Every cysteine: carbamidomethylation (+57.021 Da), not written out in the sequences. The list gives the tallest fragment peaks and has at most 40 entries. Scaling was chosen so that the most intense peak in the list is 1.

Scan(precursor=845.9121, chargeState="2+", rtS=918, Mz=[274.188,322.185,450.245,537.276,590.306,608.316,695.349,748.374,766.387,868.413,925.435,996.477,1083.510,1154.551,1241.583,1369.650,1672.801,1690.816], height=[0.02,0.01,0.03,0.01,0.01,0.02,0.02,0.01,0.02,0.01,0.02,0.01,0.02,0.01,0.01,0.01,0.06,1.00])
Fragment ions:
mz,ion
274.188,y2
322.185,b3
450.245,b4
537.276,b5
590.306,b6-H2O
608.316,b6
695.349,b7
748.374,b8-H2O
766.387,b8
868.413,y8
925.435,y9
996.477,y10
1083.510,y11
1154.551,y12
1241.583,y13
1369.650,y14
1690.816,p
Candidate peptides:
1. HALQSASAGSGSFTDVR: near certain, 99%
Mods: none; Chemical formula: C70H111N23O26; Calculated monoisotopic mass: 1689.8071 Da; Protein match: Fibronectin (Fn1, P11276); Residues: 274-290; Taxon: Mus musculus; Observed mass: 1689.810 Da; Stretches of unproven order: H1-L3, S10-D15, V16-R17

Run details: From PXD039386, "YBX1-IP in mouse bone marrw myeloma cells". The sample was sourced from Mus musculus. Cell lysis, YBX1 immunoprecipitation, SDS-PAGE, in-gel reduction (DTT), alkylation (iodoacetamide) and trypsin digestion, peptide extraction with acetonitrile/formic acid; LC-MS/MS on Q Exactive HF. The sample: material: bone marrow myeloma cells; treatment: immunoprecipitation with anti-YBX1 antibody; extract: YBX1 immunoprecipitate, in-gel trypsin digest. Protease used: trypsin. Spectra were acquired by CID fragmentation; the instrument was Q Exactive HF.